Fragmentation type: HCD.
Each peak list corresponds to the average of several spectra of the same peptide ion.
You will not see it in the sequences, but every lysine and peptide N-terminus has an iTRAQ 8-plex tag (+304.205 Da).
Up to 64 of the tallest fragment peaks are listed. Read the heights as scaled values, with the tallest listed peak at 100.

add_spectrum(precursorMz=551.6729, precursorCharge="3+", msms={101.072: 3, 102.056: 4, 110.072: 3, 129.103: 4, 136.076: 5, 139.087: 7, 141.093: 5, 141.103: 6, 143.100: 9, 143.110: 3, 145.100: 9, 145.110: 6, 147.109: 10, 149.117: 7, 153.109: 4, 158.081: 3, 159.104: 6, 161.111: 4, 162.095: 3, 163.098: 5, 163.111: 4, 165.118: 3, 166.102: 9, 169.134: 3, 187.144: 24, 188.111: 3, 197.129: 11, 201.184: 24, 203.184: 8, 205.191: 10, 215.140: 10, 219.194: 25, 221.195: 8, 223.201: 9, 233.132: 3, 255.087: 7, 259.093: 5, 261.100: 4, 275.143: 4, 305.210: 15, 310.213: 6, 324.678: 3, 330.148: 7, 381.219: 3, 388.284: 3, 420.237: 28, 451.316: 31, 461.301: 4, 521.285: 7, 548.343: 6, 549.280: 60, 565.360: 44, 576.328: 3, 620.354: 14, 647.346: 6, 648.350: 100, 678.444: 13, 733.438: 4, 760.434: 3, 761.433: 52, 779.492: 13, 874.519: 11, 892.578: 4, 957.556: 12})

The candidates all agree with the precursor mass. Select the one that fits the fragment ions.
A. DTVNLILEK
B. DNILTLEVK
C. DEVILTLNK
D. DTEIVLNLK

Option C: DEVILTLNK. Ion matches (b and y): 4 for A, 4 for B, 10 for C and 4 for D.

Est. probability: 99%
Peak identities: y1+ (451.316), y2+ (565.360), y3+ (678.444), y4+ (779.492), y5+ (892.578), b1+ (420.237), b2+ (549.280), b3+ (648.350), b4+ (761.433), b5+ (874.519), b6-H2O+ (957.556), a2+ (521.285), a3+ (620.354), a4+ (733.438), int LT-CO (187.144), int LT-H2O (197.129), int LT (215.140), Imm-E (102.056), intact tag (305.210)